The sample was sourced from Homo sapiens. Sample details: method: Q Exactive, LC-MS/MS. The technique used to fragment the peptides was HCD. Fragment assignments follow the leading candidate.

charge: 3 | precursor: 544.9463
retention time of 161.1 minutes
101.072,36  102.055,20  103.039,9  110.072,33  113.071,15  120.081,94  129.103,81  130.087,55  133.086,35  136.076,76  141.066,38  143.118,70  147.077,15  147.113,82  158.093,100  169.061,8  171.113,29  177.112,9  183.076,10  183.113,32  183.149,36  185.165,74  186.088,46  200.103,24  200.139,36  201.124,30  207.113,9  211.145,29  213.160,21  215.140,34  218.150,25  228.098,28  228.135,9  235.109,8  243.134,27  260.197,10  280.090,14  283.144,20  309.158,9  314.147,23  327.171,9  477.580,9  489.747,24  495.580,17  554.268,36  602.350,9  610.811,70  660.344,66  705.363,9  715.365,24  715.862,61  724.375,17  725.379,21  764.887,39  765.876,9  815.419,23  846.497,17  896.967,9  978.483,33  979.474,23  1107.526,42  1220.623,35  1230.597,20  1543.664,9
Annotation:
147.113: y1
218.150: y2
815.419: y6
978.483: y7
489.747: y7^2+
1107.526: y8
554.268: y8^2+
1220.623: y9
610.811: y9^2+
660.344: y10^2+
724.375: y11^2+
186.088: b2
314.147: b3
129.103: y1-H2O
130.087: y1-NH3
200.139: y2-H2O
201.124: y2-NH3
715.365: y11-H2O^2+
715.862: y11-NH3^2+
169.061: b2-NH3
158.093: a2
185.165: VL-CO internal
200.103: AQ internal
207.113: YA-CO internal
213.160: VL internal
215.140: LE-CO internal
228.135: QV internal
235.109: YA internal
243.134: LE internal
101.072: Imm-Q
102.055: Imm-E
120.081: Imm-F
136.076: Imm-Y
Rank 1: NAQVLEYFRMYAK - confident
Elemental formula: C75H113N19O20S
Mass error: +2.5 ppm
From protein: Flavin-containing monooxygenase 5 (FMO5, P49326)
Position in protein: 85-97
Measured neutral mass: 1631.817 Da
Residues the ladder does not order: N1-A2, F8-Y11